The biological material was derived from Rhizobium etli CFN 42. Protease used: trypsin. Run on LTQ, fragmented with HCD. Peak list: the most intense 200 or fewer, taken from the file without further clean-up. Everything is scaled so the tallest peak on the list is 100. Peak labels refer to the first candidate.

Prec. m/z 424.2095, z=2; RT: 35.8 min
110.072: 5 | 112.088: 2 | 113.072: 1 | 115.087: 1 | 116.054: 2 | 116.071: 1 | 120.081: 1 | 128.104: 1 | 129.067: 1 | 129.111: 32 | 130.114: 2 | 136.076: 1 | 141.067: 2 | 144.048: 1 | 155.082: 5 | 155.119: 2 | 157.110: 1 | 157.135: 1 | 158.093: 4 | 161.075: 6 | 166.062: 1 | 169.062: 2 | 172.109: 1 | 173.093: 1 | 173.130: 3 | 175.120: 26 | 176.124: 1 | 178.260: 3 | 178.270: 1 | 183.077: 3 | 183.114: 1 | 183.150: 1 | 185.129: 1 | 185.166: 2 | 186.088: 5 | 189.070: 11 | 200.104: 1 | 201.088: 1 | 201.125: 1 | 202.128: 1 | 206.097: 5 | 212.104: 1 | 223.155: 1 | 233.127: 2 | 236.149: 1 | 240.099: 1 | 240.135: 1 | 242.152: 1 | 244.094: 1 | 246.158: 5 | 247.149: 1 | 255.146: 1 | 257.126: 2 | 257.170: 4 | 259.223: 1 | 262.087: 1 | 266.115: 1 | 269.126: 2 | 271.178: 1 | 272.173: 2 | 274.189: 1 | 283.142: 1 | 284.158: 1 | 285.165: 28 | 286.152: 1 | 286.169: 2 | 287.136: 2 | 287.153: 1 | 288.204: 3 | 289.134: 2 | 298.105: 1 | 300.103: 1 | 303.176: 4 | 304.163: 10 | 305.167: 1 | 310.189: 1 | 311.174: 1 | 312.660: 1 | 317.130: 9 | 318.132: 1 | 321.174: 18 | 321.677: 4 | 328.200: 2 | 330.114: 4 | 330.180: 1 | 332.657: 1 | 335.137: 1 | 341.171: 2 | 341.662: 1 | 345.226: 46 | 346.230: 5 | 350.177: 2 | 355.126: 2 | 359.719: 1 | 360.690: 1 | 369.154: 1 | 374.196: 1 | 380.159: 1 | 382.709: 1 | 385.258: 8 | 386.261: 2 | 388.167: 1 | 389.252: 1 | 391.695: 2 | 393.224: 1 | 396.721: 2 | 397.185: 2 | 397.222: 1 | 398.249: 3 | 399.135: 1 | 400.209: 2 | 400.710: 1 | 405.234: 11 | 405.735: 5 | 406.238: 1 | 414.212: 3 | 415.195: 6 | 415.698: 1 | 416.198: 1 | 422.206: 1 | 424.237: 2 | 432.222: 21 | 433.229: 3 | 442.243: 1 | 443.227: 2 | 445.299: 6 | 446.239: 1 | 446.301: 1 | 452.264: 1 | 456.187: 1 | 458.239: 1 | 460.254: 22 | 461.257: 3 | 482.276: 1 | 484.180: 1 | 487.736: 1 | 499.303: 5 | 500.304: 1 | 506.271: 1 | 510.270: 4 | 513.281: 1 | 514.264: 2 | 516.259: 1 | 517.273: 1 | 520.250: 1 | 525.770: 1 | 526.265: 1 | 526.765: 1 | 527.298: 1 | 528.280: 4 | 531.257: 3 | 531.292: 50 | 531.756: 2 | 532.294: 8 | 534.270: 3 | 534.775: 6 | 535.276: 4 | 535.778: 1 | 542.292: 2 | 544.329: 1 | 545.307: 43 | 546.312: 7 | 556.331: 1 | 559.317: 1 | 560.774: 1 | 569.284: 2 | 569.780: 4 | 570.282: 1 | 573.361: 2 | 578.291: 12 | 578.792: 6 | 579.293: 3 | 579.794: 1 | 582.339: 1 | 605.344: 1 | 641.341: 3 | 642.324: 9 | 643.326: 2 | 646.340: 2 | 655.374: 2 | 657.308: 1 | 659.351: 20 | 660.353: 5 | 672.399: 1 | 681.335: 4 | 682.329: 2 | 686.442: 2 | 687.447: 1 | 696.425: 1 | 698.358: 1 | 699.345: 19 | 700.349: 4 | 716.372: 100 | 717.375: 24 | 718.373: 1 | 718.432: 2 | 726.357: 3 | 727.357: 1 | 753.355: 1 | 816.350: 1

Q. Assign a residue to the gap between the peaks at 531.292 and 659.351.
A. The step is 128.059; glutamine (Q) has residue mass 128.059 and matches it.

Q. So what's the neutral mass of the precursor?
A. 846.404 Da, which is the difference m/z − 1.00728 multiplied by 2.

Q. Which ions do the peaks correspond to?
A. 112.088 is imm. R-NH3 | 157.110 is y1-H2O | 158.093 is y1-NH3 | 161.075 is a2 | 172.109 is int QA-CO | 175.120 is y1 | 176.124 is y1 isotope | 186.088 is int GQ | 189.070 is b2 | 200.104 is int QA | 244.094 is int ADG | 257.126 is int GQA | 271.178 is y2-NH3 | 288.204 is y2 | 289.134 is a3 | 300.103 is b3-NH3 | 317.130 is b3 | 318.132 is b3 isotope | 321.174 is y6-H2O^2+ | 321.677 is y6-H2O^2+ isotope | 328.200 is y3-NH3 | 330.180 is y6^2+ | 345.226 is y3 | 346.230 is y3 isotope | 350.177 is y7-NH3^2+ | 388.167 is b4 | 442.243 is y4-H2O | 443.227 is y4-NH3 | 460.254 is y4 | 461.257 is y4 isotope | 513.281 is y5-H2O | 514.264 is y5-NH3 | 531.292 is y5 | 532.294 is y5 isotope | 641.341 is y6-H2O | 642.324 is y6-NH3 | 643.326 is y6-NH3 isotope | 659.351 is y6 | 660.353 is y6 isotope | 698.358 is y7-H2O | 699.345 is y7-NH3 | 700.349 is y7-NH3 isotope | 716.372 is y7 | 717.375 is y7 isotope | 718.373 is y7 2nd isotope

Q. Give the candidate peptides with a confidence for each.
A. MGQADGLR
ID confidence: very strong
Alternatives: none

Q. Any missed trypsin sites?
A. Count: 0.

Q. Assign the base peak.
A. m/z 716.372 = y7; the last 7 residues (GQADGLR), charge 1+.